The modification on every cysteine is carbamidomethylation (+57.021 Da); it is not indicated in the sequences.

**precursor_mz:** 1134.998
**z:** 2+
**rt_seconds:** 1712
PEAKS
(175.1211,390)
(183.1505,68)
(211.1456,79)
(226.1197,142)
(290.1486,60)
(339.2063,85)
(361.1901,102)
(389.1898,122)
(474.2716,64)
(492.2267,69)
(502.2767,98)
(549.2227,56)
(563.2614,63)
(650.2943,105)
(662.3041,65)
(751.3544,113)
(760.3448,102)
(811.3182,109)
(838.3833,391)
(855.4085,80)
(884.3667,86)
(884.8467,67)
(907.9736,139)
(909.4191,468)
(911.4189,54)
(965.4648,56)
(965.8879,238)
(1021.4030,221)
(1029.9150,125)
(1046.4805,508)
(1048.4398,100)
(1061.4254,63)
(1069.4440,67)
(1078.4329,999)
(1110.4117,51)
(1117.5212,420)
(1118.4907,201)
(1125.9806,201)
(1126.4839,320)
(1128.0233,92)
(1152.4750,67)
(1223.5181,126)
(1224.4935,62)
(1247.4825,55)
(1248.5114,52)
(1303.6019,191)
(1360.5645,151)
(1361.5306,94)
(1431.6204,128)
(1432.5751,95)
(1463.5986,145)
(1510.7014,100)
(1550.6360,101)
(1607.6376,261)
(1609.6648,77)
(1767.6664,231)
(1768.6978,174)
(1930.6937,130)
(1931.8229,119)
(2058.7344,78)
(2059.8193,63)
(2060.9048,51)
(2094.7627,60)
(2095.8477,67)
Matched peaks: 175.12: y1; 290.15: y2; 361.19: y3; 492.23: y4; 563.26: y5; 650.29: y6; 751.35: y7; 838.38: y8; 909.42: y9; 1046.48: y10; 1117.52: y11; 1303.60: y12; 1463.60: y13; 1550.64: y14; 884.37: y16(2+); 965.89: y17(2+); 1029.92: y18(2+); 1078.43: y19(2+); 211.15: b2; 339.21: b3; 502.28: b4; 662.30: b5; 1152.48: b9; 1223.52: b10; 1360.56: b11; 1431.62: b12; 1021.40: y18-NH3(2+); 1069.44: y19-H2O(2+); 183.15: a2; 1125.98: precursor-H2O(2+); 1126.48: precursor-NH3(2+); 226.12: PQ internal; 549.22: PQYC internal
Likeliest peptide: IPQYCGSCWAHASTSAMADR (prob. 99%)
Elemental formula: C94H141N29O31S3; Calculated monoisotopic mass: 2267.9510 Da; Matched intensity: 68%; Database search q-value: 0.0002; Source protein: Cathepsin Z (CTSZ, Q9UBR2); Protein positions: 85-104; Peptide ends: one end was not made by the enzyme

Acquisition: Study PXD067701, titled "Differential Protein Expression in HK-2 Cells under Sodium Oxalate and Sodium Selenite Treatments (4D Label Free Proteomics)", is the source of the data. Taxonomy: Homo sapiens. Sample details: strain: HK-2; material: cells; treatment: sodium oxalate. The protein sample was treated with trypsin for digestion. These are HCD spectra acquired on Q Exactive.